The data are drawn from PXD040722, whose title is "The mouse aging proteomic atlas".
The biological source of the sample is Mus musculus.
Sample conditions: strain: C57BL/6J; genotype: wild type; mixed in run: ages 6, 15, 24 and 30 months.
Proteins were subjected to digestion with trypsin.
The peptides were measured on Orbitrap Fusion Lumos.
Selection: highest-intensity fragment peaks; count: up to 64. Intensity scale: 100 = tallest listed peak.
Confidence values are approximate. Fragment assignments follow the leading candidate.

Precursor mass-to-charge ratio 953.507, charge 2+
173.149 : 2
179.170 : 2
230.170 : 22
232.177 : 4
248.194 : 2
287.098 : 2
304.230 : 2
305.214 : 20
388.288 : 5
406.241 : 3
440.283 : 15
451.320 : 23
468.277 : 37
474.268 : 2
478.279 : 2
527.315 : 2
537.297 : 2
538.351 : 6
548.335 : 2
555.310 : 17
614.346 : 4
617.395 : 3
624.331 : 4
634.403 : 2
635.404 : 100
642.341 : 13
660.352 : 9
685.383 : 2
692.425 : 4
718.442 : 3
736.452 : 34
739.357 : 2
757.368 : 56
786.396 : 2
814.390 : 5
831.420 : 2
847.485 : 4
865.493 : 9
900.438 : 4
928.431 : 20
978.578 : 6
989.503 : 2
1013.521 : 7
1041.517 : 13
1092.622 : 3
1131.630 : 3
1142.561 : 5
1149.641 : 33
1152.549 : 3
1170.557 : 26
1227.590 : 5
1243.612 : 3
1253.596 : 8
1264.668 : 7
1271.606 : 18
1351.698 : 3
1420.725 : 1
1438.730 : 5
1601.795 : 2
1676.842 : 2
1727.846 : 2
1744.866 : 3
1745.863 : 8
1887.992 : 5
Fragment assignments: {"int N[Deamidated]GN": 287.098, "intact tag": 305.214, "a1": 440.283, "y1": 451.320, "b1": 468.277, "a2": 527.315, "b2-H2O": 537.297, "y2": 538.351, "b2": 555.310, "a3": 614.346, "y3-H2O": 617.395, "b3-H2O": 624.331, "y3": 635.404, "b3": 642.341, "y4-H2O": 718.442, "y4": 736.452, "b4-H2O": 739.357, "b4": 757.368, "a5": 786.396, "b5": 814.390, "y5-H2O": 847.485, "y5": 865.493, "a6": 900.438, "b6": 928.431, "y6": 978.578, "a7": 1013.521, "b7": 1041.517, "y7": 1092.622, "y8-H2O": 1131.630, "a8": 1142.561, "y8": 1149.641, "b8-H2O": 1152.549, "b8": 1170.557, "a9": 1243.612, "b9-H2O": 1253.596, "y9": 1264.668, "b9": 1271.606, "y10": 1351.698, "y11-H2O": 1420.725, "y11": 1438.730}
Putative peptide: [TMTpro]-YSSN[Deamidated]GNLETPSK[TMTpro]
Confidence in the match: confident, 99%
Mods: a TMTpro tag on the N-terminus, deamidation on N4 and a TMTpro tag on K12
Monoisotopic mass: 1904.9977 Da
Matched intensity: 85%
Cleavages seen: 11 of 11
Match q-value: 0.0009
Source protein: Occludin (Ocln, Q61146)
Protein's organism: Mus musculus
Precursor neutral mass: 1904.999 Da
Stretches of unproven order: none